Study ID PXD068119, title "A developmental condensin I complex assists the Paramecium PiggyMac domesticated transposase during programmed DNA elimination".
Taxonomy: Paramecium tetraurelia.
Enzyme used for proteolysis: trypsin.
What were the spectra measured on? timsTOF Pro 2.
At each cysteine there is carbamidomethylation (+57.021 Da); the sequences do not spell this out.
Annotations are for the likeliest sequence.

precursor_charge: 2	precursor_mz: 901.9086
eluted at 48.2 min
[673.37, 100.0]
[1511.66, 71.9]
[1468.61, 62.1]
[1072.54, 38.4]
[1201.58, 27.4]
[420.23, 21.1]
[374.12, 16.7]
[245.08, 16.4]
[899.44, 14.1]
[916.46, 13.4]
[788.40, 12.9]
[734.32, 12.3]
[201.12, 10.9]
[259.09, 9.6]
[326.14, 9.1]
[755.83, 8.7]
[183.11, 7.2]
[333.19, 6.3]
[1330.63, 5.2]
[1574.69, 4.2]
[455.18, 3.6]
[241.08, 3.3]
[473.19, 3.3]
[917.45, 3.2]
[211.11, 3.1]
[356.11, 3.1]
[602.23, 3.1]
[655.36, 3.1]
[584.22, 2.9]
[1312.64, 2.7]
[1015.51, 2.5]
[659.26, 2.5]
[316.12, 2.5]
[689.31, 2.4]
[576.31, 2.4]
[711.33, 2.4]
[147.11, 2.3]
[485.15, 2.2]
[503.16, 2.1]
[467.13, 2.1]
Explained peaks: 147.11 [y1 +K] | 333.19 [y2 +W] | 420.23 [y3 +S] | 576.31 [y5 +GV] | 673.37 [y6 +P] | 788.40 [y7 +D] | 916.46 [y8 +Q] | 1015.51 [y9 +V] | 1072.54 [y10 +G] | 1201.58 [y11 +E] | 1330.63 [y12 +E] | 1574.69 [y14 +DE] | 473.19 [b4] | 602.23 [b5 +E] | 655.36 [y6-H2O] | 899.44 [y8-NH3] | 211.11 [b2-H2O] | 326.14 [b3-H2O] | 455.18 [b4-H2O] | 584.22 [b5-H2O] | 201.12 [a2] | 241.08 [int EE-H2O] | 245.08 [int DE] | 259.09 [int EE] | 316.12 [int EEG] | 356.11 [int DEE-H2O] | 374.12 [int DEE] | 503.16 [int DEEE]
Potential peptides:
#1 EVDEEEGVQDPGVSWK: 0.99
Theoretical neutral mass: 1801.8006 Da; Precursor error: +1.1 ppm; Share of listed intensity explained: 66%; Bonds covered: 12 of 15; Source protein: PiggyBac transposable element-derived protein domain-containing protein (GSPATT00016627001, A0DFJ7)